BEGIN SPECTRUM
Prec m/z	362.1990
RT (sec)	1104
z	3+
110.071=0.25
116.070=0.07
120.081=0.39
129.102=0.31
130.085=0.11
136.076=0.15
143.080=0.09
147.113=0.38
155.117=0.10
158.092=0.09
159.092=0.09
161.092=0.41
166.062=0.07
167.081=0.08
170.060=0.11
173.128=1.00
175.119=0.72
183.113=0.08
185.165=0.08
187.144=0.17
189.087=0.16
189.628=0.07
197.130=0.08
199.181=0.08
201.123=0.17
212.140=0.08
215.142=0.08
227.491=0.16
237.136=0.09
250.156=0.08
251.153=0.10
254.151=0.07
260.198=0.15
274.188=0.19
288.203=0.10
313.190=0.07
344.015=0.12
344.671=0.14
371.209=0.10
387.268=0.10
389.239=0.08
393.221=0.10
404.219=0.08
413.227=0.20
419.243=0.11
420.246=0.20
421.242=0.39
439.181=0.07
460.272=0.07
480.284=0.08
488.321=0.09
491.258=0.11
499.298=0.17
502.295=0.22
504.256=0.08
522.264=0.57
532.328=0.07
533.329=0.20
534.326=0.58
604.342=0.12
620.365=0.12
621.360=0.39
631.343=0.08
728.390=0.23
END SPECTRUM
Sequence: MKPPEDIVR [very high, 99%]
Mods: none; Elemental formula: C47H81N13O14S; Calculated monoisotopic mass: 1083.5747 Da; Precursor mass error: +0.5 ppm; From protein: Zona occludens protein 1 (TJP1, A0AAA9S4Y0); Observed mass: 1083.575 Da
Annotation: 175.119 y1; 274.188 y2; 387.268 y3; 502.295 y4; 631.343 y5; 728.390 y6; 413.227 y7 2+; 158.092 y1-NH3; 404.219 y7-H2O 2+

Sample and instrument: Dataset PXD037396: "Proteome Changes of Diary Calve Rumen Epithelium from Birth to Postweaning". The biological material was derived from Bos taurus. Recorded for this sample: strain: Holstein; material: rumen epithelium. Digestion was done with trypsin. The fragmentation method was HCD, and the measurements were made on Q Exactive HF.